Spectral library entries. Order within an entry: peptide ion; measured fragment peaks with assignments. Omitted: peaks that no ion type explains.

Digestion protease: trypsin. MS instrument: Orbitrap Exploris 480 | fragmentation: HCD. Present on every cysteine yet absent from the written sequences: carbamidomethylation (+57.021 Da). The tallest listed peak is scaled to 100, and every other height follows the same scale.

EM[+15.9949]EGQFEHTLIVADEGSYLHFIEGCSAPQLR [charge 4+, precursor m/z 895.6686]
[
120.081|32.9 (F immonium)
136.076|82.9 (Y immonium)
175.119|47.6 (y_1)
259.074|71.2 (b_2-H2O)
513.315|63.2 (y_4)
671.386|29.2 (y_6)
707.847|33.6 (y_12²⁺)
708.349|37.6 (y_12²⁺ iso1)
888.433|75.1 (y_8)
917.954|28.7 (y_16²⁺)
918.449|40.6 (y_16²⁺ iso1)
982.471|37.7 (y_17²⁺)
1017.479|81.3 (y_9)
1039.989|42.1 (y_18²⁺)
1075.506|90.8 (y_19²⁺)
1087.416|29.4 (b_9-H2O)
1125.045|54.8 (y_20²⁺)
1130.559|74.3 (y_10)
1181.583|39.4 (y_21²⁺)
1200.500|57.1 (b_10-H2O)
1238.120|28.0 (y_22²⁺)
1277.629|100.0 (y_11)
1313.572|41.4 (b_11-H2O)
1414.689|67.2 (y_12)
]
Posterior probability: 0.99